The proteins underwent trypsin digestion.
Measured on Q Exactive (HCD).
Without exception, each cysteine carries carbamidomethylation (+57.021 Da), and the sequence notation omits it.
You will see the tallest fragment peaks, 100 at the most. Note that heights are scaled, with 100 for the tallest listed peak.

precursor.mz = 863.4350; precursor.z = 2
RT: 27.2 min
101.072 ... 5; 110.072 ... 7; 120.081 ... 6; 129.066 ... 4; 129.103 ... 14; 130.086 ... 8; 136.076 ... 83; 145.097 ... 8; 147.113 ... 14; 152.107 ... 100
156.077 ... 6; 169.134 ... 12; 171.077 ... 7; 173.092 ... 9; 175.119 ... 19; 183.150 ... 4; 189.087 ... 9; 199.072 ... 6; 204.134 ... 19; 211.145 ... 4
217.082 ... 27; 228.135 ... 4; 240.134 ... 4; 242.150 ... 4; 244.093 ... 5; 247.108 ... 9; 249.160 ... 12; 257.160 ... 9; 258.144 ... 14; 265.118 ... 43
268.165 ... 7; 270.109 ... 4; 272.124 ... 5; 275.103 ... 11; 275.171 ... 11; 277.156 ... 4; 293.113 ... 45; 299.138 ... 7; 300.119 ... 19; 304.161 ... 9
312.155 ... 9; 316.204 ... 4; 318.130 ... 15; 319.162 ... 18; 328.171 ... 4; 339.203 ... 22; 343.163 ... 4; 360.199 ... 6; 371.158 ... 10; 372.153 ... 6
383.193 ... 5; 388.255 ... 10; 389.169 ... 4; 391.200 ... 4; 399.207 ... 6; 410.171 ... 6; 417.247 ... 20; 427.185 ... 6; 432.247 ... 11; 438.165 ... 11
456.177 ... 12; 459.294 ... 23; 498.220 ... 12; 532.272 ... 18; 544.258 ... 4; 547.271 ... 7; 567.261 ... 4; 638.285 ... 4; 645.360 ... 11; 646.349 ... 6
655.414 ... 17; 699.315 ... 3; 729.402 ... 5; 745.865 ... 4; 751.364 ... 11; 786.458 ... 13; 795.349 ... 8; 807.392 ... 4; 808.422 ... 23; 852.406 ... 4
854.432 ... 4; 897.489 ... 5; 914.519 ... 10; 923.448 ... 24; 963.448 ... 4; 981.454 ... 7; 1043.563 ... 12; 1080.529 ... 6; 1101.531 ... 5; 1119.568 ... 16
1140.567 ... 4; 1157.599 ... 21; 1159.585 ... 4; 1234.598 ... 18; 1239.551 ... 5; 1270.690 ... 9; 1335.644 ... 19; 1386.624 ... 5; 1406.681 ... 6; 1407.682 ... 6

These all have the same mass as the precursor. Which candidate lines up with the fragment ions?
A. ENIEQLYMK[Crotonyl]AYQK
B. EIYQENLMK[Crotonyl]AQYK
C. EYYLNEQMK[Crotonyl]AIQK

C
Looking at matched b and y ions, we get 3 for A, 1 for B and 12 for C.

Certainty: 90%
Annotation:
136.08: imm. Y
293.11: b_2
265.12: a_2
459.29: y_4
1157.60: y_9
655.41: y_5
129.10: y_1-18
258.14: y_2-17
147.11: y_1
786.46: y_6
456.18: b_3
1043.56: y_8
275.17: y_2
438.17: b_3-18
275.10: b_2-18
388.26: y_3
914.52: y_7
257.16: y_2-18
1270.69: y_10
130.09: y_1-17
372.15: internal NEQ
399.21: internal MK[Crotonyl]A
101.07: imm. Q
897.49: y_7-17
854.43: p-18^2
391.20: internal YLN
1140.57: y_9-17